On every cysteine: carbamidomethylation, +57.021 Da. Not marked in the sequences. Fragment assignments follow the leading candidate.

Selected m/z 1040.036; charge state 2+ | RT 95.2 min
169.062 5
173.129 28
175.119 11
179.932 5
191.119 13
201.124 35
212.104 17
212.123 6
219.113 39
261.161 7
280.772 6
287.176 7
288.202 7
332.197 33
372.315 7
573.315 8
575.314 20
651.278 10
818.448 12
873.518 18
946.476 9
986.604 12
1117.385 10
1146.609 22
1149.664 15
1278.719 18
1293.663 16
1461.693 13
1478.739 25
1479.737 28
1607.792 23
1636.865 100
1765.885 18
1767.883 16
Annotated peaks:
a2: 173.129
y1: 175.119
b2: 201.124
y2: 288.202
y5: 575.314
y8: 946.476
y10: 1146.609
y11: 1293.663
y13-NH3: 1461.693
y13: 1478.739
y13 iso1: 1479.737
y14: 1607.792
y16: 1765.885
Candidate sequences:
1. TVISAEGQFSLELEGTELR [0.99]
Monoisotopic mass: 2078.0532 Da; Intensity explained: 41%; Cleavages seen: 10 of 18; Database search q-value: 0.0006; Termini: one end was not made by the enzyme; Residues whose order the peaks leave open: T1-V2, S4-A5, G7-Q8, S10-L11, E12-E14, G15-E17

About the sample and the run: Protein digestion was performed with trypsin. The spectra were recorded with HCD fragmentation.